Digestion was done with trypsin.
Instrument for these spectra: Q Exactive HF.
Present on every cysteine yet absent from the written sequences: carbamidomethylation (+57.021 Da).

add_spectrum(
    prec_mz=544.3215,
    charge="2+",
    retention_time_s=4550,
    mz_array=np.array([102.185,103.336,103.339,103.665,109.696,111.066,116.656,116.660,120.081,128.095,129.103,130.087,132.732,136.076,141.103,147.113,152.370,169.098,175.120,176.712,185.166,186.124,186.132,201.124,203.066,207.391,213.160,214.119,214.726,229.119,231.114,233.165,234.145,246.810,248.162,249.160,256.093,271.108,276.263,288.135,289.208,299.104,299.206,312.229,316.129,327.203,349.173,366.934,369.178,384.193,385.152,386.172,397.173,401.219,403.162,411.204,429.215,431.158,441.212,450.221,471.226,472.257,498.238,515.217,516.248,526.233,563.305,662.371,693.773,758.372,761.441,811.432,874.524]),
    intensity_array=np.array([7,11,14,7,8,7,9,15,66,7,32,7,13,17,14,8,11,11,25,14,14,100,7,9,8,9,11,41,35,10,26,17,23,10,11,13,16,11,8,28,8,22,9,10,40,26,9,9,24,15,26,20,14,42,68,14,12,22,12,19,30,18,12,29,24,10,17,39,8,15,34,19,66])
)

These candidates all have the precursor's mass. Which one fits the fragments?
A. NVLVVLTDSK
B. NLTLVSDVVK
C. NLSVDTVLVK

Answer: A (NVLVVLTDSK). A count of matched b and y ions gives 10 for A, 1 for B and 1 for C.

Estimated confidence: 99%
Labelled peaks:
y1-H2O 129.103
y1-NH3 130.087
y1 147.113
a2 186.124
b2 214.119
y2 234.145
a3 299.206
int. VLV 312.229
b3 327.203
y3 349.173
y4 450.221
y5 563.305
y6 662.371
y7 761.441
y8 874.524